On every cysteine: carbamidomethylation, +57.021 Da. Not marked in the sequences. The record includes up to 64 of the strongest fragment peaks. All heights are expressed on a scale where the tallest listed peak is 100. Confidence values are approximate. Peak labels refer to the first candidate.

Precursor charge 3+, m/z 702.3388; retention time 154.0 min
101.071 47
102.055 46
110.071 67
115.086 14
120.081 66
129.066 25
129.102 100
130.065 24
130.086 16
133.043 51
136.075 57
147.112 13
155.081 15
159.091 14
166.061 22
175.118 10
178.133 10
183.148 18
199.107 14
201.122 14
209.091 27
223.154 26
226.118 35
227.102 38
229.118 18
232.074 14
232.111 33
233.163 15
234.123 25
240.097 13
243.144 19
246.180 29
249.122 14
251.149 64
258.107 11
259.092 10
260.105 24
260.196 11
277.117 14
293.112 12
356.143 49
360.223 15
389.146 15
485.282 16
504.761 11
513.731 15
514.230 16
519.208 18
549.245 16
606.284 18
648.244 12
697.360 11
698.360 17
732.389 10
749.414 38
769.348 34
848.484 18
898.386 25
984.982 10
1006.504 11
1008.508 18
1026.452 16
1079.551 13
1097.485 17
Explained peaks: 246.180 (y2); 360.223 (y3); 749.414 (y6); 848.484 (y7); 1008.508 (y8); 504.761 (y8(2+)); 1079.551 (y9); 251.149 (b2); 606.284 (b5); 769.348 (b6); 898.386 (b7); 1026.452 (b8); 513.731 (b8(2+)); 1097.485 (b9); 549.245 (b9(2+)); 732.389 (y6-17); 223.154 (a2); 356.143 (int. PEE); 389.146 (int. CVE); 519.208 (int. PEEY); 648.244 (int. PEEYE); 101.071 (Q immonium); 102.055 (E immonium); 110.071 (H immonium); 120.081 (F immonium); 133.043 (C(cam) immonium); 136.075 (Y immonium); 514.230 (b8(2+) isotope)
Rank 1: LHPEEYEQACVEFLNKV
Confidence: 99%
Modified residues: only the fixed ones
Monoisotopic mass: 2103.9935 Da
Precursor error: +0.5 ppm
Cleavages seen: 10 of 16
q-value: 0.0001
Protein: Bm5995 (Bm5995, A0A0H5S346)
Residues: 253-269
Neutral mass: 2103.995 Da
Order not shown by the fragments: L1-H2, P3-E5, E12-L14, K16-V17

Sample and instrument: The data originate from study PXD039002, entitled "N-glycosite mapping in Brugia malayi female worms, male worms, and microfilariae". The sample analysed here came from Brugia malayi. The sample: material: whole worms; time: adult male; treatment: PNGase F deglycosylation in 18O water; extract: total tryptic peptides (no enrichment). The peptides result from digestion with trypsin. Acquired on Q Exactive.